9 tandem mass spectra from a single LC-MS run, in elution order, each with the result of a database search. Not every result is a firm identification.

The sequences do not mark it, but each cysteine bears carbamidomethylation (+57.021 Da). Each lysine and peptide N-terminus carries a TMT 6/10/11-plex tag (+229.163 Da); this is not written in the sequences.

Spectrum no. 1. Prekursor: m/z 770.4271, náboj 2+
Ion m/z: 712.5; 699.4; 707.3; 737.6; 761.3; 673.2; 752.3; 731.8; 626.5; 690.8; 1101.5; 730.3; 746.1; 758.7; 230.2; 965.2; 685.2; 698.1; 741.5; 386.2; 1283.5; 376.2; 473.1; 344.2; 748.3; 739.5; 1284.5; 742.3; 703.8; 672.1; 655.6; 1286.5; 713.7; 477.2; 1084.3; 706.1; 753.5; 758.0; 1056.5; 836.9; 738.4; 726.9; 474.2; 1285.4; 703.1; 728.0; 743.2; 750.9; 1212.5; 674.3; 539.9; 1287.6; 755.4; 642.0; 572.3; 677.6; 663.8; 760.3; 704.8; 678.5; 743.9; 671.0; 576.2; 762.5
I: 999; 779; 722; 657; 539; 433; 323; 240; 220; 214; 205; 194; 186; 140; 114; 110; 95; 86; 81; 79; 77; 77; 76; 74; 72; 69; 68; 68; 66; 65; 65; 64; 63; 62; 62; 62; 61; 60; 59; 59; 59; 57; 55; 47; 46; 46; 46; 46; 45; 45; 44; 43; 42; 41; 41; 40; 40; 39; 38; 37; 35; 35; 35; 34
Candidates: not identified
Observed mass: 1538.840 Da

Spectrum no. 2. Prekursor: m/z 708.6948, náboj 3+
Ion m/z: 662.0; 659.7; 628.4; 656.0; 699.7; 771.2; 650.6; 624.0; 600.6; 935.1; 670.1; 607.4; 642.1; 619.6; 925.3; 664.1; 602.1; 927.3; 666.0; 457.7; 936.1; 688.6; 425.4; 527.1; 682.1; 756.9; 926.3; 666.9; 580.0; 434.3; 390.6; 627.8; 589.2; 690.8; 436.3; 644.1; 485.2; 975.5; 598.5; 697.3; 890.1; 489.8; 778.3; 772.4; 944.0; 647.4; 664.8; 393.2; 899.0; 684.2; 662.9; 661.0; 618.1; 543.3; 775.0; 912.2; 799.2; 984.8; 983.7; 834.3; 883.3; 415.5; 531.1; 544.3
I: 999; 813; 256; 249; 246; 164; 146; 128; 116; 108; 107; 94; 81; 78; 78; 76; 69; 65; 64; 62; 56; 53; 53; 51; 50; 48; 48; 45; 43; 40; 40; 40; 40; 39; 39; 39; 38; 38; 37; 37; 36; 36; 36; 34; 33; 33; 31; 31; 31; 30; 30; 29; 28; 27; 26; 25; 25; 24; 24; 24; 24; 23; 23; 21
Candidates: none found
Observed mass: 2123.063 Da

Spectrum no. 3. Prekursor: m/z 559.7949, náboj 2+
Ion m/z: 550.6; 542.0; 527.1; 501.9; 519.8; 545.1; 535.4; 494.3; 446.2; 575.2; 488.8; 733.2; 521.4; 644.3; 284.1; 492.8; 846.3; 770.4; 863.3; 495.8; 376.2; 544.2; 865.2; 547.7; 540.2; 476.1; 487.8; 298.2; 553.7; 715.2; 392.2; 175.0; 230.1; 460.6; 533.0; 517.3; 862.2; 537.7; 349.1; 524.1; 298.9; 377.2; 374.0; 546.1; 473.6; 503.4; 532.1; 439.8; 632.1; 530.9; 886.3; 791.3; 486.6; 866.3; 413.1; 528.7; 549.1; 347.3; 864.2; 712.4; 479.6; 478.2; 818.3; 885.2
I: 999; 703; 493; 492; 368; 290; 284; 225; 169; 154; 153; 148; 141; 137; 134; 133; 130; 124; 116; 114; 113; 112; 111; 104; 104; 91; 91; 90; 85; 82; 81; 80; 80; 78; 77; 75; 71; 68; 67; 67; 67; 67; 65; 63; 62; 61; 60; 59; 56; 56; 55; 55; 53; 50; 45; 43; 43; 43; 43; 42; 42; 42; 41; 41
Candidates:
1. FS[Phospho]VSTLR, probability 95%
Observed mass: 1117.575 Da
Fragment ions: 175.0: y1; 476.1: y4; 575.2: y5; 544.2: b2; 644.3: y6-H3PO4; 446.2: b2-H3PO4; 545.1: b3-H3PO4; 712.4: b4-H2O; 733.2: b5-H3PO4; 349.1: a1; 550.6: parent-H2O++; 546.1: b3-H3PO4 isotope

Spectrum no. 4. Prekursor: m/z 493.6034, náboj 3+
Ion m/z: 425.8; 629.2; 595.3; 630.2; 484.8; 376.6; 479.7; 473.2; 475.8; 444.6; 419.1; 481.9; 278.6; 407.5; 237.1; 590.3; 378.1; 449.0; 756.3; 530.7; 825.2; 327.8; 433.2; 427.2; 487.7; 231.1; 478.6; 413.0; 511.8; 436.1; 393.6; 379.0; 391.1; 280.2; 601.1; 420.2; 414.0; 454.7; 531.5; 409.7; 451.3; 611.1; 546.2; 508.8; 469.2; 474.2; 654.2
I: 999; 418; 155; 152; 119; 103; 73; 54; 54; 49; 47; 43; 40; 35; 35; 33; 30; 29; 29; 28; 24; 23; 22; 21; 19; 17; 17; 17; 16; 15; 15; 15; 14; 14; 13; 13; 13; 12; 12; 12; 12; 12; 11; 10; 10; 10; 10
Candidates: no peptide assigned
Observed mass: 1477.788 Da

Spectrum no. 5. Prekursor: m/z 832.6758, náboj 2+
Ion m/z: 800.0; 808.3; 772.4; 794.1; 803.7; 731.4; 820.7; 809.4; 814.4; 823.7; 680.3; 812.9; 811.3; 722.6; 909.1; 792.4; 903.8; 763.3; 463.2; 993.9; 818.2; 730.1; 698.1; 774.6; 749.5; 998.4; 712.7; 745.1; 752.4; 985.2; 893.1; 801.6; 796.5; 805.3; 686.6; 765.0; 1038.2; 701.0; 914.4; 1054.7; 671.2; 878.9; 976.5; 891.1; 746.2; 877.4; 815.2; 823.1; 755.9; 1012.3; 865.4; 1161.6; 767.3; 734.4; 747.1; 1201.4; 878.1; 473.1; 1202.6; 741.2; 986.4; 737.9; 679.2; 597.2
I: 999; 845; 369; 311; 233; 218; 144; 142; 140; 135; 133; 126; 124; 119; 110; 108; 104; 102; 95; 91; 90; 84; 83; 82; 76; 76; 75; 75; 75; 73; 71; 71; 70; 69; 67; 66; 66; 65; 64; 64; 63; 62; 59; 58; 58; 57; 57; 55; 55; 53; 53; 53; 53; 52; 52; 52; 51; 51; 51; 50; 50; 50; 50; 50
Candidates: not identified
Observed mass: 1663.337 Da

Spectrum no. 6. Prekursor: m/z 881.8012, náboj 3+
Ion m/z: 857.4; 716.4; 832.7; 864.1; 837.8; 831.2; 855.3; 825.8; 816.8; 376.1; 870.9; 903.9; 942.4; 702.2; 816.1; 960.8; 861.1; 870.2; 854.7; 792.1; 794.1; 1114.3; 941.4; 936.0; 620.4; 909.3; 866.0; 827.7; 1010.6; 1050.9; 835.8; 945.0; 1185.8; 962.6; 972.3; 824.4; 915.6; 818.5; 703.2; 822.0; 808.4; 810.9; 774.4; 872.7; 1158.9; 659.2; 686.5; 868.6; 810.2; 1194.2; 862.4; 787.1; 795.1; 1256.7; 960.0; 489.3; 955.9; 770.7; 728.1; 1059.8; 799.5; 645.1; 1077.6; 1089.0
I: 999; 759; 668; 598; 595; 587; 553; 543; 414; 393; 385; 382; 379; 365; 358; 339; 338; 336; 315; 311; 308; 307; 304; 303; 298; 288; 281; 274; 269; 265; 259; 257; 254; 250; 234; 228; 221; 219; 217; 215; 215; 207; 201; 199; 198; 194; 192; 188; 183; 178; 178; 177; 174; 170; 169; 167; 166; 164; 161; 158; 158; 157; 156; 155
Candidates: no peptide assigned
Observed mass: 2642.382 Da

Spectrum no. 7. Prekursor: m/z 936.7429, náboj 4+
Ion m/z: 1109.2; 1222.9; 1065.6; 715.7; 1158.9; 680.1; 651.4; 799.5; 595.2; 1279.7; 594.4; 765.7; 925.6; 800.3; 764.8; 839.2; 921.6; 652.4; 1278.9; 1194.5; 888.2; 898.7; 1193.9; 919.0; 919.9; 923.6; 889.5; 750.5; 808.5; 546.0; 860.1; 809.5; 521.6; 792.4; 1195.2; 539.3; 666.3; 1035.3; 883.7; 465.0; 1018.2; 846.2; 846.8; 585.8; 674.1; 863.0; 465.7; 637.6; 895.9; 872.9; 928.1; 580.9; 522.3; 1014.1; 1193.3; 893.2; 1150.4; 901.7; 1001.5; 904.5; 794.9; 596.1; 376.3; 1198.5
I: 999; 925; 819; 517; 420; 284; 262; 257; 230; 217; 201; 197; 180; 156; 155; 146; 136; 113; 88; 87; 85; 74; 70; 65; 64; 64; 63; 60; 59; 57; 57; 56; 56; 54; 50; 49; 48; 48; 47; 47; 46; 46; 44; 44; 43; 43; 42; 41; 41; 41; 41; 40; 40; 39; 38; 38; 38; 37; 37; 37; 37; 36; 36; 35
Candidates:
1. AHSS[Phospho]PASLQLGAVSPGTLTASGVVSGPAAAPAAQHLR, probability 35%
2. AHSSPAS[Phospho]LQLGAVSPGTLTASGVVSGPAAAPAAQHLR, probability 20%
3. AHS[Phospho]SPASLQLGAVSPGTLTASGVVSGPAAAPAAQHLR, probability 10%
Observed mass: 3742.942 Da
Fragment ions (top candidate): 792.4: y7; 1193.9: y26++; 1278.9: y28++; 595.2: b9++; 651.4: b10++; 680.1: b11++; 764.8: b13++; 594.4: b4-H3PO4; 546.0: b9-H3PO4++; 666.3: b12-H3PO4++; 715.7: b12++ or b13-H3PO4++

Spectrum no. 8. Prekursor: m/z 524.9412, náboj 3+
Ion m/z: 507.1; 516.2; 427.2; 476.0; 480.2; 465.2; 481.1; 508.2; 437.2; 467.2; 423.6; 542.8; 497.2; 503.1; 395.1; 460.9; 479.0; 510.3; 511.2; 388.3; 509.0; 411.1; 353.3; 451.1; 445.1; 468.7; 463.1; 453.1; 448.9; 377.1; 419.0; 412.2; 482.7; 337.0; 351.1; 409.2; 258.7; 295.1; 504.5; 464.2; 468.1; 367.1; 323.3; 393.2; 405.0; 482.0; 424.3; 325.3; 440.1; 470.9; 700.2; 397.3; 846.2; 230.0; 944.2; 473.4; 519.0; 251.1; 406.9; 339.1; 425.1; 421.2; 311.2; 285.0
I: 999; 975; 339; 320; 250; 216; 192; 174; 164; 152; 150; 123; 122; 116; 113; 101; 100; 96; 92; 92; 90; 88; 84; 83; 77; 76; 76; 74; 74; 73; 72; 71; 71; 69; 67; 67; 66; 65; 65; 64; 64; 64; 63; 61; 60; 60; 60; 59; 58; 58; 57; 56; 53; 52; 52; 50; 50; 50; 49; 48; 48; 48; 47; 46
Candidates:
1. T[Phospho]VSFEALPIMR, probability 40%
2. TVS[Phospho]FEALPIMR, probability 15%
Observed mass: 1571.802 Da
Fragment ions (top candidate): 516.2: y4; 411.1: b1; 510.3: b2; 437.2: b5++; 388.3: b5-H3PO4++; 423.6: b6-H3PO4++

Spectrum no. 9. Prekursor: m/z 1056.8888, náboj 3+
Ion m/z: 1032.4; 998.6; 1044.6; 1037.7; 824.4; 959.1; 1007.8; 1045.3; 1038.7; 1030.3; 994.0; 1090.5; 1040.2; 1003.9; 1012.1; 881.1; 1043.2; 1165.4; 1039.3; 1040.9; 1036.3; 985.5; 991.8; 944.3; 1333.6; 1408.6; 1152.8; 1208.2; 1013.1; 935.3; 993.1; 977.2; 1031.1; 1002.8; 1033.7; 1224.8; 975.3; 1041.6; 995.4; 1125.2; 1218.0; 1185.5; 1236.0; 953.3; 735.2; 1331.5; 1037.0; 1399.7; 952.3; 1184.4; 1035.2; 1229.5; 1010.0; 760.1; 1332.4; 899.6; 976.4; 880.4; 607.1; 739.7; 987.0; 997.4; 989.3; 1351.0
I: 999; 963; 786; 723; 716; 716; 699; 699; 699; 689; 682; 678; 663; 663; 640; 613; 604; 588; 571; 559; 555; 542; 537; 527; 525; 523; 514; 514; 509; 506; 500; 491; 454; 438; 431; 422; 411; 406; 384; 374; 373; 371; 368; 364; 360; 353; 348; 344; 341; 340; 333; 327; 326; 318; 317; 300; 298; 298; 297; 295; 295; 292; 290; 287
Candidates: unassigned
Observed mass: 3167.645 Da

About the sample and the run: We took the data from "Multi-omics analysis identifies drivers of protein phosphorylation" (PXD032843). Species sampled: Mus musculus. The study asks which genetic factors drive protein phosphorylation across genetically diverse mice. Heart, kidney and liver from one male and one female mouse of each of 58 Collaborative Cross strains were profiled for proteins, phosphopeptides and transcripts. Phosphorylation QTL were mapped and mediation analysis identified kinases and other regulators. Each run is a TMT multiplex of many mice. Conditions of this sample: strain: Collaborative Cross strains (mixed in multiplex); material: liver; treatment: fasted 6 hours; extract: Fe-NTA phosphopeptide enrichment; multiplexed samples: male and female mice of 58 Collaborative Cross strains plus pooled reference. Proteolytic enzyme: trypsin. Frag. method: CID. Fragments were measured at unit resolution, so match them within 0.5 m/z.